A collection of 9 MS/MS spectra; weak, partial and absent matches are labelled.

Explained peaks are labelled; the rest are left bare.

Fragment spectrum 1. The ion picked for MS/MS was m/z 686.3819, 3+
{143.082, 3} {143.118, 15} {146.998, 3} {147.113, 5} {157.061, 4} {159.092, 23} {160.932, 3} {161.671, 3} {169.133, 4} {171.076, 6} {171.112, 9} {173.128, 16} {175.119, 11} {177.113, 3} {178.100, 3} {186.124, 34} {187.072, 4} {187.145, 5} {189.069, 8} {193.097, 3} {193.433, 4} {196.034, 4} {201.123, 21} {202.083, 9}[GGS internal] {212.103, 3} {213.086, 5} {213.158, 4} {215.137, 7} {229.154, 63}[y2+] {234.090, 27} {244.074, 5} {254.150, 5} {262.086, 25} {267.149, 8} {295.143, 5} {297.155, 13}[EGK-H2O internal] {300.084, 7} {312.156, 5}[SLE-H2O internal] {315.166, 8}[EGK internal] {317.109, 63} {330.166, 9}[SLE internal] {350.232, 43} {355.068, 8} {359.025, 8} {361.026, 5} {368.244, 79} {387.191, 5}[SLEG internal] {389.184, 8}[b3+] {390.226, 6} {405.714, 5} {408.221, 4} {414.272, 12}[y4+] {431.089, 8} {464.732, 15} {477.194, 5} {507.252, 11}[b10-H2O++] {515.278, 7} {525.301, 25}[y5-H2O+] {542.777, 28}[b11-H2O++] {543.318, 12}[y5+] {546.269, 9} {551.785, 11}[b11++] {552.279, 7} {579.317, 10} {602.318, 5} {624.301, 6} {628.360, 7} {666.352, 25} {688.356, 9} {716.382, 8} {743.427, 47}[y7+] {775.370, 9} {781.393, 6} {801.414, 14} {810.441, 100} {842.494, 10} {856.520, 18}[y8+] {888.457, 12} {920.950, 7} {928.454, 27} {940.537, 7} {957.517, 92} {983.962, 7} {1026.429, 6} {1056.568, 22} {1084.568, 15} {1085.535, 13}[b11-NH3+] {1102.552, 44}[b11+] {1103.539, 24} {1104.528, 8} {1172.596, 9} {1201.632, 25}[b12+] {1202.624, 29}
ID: C(pam)TLAEKLGGSAVISLEGKPL
Conf.: doubtful, 35%
Alternative assignments: another sequence or form (leaning, 65%)

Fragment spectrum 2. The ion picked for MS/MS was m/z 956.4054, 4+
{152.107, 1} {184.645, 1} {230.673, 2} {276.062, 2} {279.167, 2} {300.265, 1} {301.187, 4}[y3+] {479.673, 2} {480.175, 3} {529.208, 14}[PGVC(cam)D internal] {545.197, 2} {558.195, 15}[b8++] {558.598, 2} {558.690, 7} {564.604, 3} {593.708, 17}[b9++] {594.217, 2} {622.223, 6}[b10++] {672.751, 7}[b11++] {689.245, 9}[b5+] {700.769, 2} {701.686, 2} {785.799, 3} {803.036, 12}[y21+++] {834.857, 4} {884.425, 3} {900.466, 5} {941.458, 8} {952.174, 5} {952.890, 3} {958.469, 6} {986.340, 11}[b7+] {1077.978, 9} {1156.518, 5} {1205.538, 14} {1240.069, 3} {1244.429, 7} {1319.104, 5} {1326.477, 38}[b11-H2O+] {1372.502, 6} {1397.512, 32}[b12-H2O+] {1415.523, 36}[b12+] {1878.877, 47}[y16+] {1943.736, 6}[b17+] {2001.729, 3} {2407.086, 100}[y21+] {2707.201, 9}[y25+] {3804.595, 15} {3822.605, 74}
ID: C(cam)RPC(cam)DC(cam)HEAGTAPGVC(cam)DPLTGQC(cam)YC(cam)KENVQGPK selected as M+1
Conf.: leaning, 80%
Alternative assignments: C(cam)RPC(cam)DC(cam)HEAGTAPGVC(cam)DPLTGQC(cam)YC(cam)KEN(deam)VQGPK (doubtful, 5%); another sequence or form (doubtful, 15%)
Either deamidation, or the instrument picked a heavier isotope.

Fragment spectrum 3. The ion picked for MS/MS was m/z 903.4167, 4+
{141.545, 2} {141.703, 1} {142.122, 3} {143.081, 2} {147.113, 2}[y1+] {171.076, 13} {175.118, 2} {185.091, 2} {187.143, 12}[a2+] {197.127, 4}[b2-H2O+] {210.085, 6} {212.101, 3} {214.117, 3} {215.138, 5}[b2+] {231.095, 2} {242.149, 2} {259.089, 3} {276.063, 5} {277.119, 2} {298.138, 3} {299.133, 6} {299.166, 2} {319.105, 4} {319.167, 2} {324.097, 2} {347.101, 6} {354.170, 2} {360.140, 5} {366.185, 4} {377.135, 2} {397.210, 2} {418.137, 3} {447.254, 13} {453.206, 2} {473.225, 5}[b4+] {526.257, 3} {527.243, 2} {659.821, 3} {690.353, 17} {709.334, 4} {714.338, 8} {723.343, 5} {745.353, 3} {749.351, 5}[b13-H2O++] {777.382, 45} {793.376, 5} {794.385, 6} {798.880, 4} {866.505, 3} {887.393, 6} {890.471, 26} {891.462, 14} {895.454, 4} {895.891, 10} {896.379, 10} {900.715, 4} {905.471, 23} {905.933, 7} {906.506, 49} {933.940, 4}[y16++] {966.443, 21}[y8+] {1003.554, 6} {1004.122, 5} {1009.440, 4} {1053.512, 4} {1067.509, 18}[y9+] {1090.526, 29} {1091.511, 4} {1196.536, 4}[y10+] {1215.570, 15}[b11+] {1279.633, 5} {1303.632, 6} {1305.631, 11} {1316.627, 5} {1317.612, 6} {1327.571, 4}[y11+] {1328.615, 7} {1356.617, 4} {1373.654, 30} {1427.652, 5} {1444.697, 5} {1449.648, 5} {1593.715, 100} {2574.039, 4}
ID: LTEELQTVEN(deam)GYHDNPTLEVMETSSEMQEKK
Conf.: leaning, 75%
Alternative assignments: LTEELQTVENGYHDN(deam)PTLEVMETSSEMQEKK (doubtful, 10%); another sequence or form (doubtful, 15%)

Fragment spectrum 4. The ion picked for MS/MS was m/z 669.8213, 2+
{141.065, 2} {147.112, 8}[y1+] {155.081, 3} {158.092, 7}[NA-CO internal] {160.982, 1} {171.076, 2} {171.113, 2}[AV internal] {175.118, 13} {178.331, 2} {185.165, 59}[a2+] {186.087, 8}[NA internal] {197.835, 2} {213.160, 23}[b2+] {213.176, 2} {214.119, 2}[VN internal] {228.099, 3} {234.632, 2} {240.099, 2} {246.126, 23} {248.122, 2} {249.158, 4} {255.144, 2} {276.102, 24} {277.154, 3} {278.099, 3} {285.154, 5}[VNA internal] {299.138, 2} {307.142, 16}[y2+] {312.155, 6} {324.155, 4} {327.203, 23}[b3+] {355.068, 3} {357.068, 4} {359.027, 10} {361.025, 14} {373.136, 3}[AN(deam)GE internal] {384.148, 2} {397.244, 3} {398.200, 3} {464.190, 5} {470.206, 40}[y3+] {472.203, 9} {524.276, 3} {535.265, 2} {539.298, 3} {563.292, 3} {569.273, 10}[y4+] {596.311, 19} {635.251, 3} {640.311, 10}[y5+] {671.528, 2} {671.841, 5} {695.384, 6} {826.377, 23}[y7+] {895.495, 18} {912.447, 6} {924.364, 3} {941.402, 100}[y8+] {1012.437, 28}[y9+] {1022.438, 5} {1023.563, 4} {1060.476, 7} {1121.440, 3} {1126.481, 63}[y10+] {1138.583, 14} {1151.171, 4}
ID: LVNAN(deam)GEAVYC(cam)K
Conf.: confident, 99%
Modifications: deamidation on N5 and carbamidomethylation on C11 | Calculated monoisotopic mass: 1337.6286 Da | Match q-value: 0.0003

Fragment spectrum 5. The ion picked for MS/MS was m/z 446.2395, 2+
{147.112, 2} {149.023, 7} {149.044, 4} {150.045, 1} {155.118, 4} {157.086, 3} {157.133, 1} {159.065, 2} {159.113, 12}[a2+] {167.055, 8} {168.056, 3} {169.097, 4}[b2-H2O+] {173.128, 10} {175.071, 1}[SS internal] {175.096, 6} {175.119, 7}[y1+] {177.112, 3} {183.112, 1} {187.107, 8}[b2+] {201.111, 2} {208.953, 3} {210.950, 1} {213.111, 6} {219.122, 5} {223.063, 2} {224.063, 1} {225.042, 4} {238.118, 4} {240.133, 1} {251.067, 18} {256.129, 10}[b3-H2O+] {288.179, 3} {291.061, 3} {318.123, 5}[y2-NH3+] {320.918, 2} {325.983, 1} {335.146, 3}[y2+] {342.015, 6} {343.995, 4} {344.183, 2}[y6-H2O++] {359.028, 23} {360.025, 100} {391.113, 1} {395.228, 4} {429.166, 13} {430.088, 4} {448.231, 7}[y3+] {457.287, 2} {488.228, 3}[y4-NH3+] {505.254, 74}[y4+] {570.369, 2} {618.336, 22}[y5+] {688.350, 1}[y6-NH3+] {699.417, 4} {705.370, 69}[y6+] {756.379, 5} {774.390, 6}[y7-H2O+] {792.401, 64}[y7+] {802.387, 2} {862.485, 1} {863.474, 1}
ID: VSSIGLC(cam)R
Conf.: confident, 99%
Modifications: carbamidomethylation on C7 | Calculated monoisotopic mass: 890.4644 Da | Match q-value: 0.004

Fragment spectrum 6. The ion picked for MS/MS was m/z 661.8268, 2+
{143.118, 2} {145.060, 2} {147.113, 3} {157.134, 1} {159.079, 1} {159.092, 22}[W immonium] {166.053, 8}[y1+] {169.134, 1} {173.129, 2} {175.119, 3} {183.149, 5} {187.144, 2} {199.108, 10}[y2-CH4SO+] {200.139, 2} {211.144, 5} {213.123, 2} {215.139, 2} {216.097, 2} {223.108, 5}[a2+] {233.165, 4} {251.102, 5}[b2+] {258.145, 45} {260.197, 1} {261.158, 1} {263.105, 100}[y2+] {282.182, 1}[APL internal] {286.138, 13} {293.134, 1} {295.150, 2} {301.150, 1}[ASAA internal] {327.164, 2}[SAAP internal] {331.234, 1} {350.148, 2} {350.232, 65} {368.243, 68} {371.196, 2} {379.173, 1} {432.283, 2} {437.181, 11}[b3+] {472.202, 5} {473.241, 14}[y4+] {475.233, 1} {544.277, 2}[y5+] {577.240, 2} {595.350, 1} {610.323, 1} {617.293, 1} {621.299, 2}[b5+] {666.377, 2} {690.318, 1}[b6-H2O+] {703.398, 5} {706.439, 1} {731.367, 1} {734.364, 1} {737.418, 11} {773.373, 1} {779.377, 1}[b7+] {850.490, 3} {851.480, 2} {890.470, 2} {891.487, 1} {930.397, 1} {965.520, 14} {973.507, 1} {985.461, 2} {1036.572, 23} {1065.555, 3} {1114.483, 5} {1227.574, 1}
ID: SYWLASAAPLPM(ox)
Conf.: leaning, 75%
Alternative assignments: SYWLASAAPLP(ox)M (doubtful, 20%)
The doubt is over which residue is modified.

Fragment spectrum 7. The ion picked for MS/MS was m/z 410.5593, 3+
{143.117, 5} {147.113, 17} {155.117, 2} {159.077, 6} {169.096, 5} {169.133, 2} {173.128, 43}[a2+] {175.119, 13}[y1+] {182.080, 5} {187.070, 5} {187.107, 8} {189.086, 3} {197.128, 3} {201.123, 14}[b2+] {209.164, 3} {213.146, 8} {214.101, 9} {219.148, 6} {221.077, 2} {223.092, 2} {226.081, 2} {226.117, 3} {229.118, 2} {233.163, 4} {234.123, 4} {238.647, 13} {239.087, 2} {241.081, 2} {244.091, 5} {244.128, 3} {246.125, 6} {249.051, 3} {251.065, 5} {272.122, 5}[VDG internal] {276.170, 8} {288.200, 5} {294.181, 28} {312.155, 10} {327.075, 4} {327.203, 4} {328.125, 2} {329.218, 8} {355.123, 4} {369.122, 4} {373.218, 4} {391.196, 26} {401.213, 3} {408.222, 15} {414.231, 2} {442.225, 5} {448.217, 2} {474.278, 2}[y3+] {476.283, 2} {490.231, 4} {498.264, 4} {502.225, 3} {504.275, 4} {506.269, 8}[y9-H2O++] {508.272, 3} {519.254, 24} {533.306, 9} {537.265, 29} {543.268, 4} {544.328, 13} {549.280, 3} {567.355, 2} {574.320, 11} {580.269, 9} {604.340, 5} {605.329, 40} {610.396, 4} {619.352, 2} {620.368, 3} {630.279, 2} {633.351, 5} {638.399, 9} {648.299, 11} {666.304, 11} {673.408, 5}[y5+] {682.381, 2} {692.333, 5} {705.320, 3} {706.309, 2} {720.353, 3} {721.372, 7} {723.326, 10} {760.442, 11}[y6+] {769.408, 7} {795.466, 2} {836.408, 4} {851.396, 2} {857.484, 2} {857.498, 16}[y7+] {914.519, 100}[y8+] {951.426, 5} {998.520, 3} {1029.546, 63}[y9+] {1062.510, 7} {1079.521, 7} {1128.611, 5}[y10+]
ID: TVDGPSGK(me)LWR
Conf.: fairly confident, 85%
Alternative assignments: another sequence or form (doubtful, 15%)
Modifications: methylation on K8 | Calculated monoisotopic mass: 1228.6564 Da | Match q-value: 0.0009

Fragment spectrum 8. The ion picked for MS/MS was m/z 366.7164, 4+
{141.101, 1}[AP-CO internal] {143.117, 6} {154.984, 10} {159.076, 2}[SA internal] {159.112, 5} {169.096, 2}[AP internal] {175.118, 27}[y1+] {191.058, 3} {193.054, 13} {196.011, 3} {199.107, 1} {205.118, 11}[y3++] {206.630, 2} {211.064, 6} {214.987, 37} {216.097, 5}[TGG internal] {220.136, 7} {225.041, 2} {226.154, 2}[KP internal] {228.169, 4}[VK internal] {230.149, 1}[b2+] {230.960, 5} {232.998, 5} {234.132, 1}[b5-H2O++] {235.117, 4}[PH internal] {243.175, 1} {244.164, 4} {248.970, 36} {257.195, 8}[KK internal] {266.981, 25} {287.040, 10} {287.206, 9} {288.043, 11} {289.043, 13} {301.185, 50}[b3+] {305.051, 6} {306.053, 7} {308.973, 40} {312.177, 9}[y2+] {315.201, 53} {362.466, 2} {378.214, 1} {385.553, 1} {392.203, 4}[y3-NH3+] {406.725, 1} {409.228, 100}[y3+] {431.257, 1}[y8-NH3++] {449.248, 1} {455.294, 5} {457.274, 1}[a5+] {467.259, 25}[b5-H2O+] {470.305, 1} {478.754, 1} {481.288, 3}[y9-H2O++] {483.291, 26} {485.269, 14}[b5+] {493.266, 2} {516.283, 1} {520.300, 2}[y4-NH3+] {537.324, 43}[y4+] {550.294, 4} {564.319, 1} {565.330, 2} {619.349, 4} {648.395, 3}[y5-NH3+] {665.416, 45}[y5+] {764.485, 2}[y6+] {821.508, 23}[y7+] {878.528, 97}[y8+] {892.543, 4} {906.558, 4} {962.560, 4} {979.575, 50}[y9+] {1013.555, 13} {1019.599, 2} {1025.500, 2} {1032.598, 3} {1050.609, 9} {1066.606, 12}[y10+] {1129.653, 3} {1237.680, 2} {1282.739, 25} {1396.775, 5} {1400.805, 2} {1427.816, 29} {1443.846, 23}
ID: K(me)SAPSTGGVKKPHR
Conf.: fairly confident, 90%
Modifications: methylation on K1 | Calculated monoisotopic mass: 1462.8368 Da | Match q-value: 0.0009

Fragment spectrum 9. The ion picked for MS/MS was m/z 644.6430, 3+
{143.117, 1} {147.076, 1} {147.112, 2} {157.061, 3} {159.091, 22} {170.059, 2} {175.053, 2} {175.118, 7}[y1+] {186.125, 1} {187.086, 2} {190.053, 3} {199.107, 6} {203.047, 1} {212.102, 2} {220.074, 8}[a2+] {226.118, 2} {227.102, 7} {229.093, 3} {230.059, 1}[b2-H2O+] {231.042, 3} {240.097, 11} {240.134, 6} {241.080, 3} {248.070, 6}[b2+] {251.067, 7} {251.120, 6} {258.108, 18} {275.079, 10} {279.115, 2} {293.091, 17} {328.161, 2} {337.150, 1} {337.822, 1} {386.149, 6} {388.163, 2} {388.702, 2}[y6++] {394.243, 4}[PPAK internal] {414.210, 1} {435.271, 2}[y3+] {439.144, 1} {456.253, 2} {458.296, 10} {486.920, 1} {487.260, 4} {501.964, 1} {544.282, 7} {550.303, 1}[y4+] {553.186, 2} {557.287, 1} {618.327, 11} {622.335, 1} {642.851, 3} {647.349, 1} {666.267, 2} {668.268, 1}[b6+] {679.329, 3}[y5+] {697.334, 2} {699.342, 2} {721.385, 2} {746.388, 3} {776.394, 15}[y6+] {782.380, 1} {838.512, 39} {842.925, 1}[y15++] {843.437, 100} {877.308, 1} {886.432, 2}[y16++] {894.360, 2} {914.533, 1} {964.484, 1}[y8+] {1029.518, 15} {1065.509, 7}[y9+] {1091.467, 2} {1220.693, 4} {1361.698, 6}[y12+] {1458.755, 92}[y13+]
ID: C(cam)SPEPPAKTSTPEDFIR
Conf.: confident, 99%
Modifications: carbamidomethylation on C1 | Calculated monoisotopic mass: 1930.9095 Da | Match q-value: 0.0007

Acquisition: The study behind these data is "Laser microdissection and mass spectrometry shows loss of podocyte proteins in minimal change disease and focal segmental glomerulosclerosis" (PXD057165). The sample under study is from Homo sapiens. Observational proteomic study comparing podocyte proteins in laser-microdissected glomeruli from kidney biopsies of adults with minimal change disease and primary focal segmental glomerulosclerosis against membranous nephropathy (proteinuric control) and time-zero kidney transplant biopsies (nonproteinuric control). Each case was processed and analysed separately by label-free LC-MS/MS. FFPE kidney sections on PEN slides, deparaffinized; glomeruli laser-microdissected; proteins extracted by heating at 98°C in Tris/zwittergent, reduced with TCEP, alkylated with iodoacetamide, digested with trypsin/LysC; label-free LC-MS/MS on Q Exactive. Proteins were subjected to digestion with trypsin. Instrument of acquisition: Q Exactive.